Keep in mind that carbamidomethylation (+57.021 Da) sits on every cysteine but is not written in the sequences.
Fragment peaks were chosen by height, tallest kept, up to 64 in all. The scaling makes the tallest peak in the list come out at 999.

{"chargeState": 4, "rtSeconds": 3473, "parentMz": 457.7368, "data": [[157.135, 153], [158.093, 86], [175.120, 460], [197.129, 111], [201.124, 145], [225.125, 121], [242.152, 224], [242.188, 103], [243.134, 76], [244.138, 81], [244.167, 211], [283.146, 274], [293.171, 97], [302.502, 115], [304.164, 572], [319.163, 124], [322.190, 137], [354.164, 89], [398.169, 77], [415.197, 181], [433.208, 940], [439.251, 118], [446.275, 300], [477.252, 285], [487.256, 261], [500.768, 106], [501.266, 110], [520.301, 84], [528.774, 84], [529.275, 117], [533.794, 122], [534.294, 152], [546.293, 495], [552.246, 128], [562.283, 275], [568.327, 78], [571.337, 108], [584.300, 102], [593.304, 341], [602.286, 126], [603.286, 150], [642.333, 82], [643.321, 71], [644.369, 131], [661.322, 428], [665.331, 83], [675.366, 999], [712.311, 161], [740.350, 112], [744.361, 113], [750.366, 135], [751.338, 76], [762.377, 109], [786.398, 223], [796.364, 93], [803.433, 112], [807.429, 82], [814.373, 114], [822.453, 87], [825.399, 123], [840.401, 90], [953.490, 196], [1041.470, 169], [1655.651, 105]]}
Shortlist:
1) LKN(+0.98)KHEAMITDLEER (confidence 0.90)
Molecular formula: C77H130N22O27S
Calculated monoisotopic mass: 1826.9196 Da
Mass error: -0.8 ppm
Cleavages seen: 9 of 14
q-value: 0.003
Species: Homo sapiens
Residues the ladder does not order: L1-K2, N3-A7
Assignments:
158.09 → y1-NH3
175.12 → y1
242.19 → b2
304.16 → y2
415.20 → y3-H2O
433.21 → y3
477.25 → b8^2+
533.79 → b9^2+
534.29 → b9^2+ isotope
546.29 → y4
661.32 → y5
744.36 → y6-H2O
822.45 → b7
953.49 → b8

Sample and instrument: This sample is of Homo sapiens origin. Experimental condition: strain: Huh7.5; material: hepatoma cells; treatment: transfected with eYFP-ATZ; extract: GFP-Trap pull-down of eYFP-ATZ. Enzymatic digestion was performed using trypsin. Fragmentation: HCD.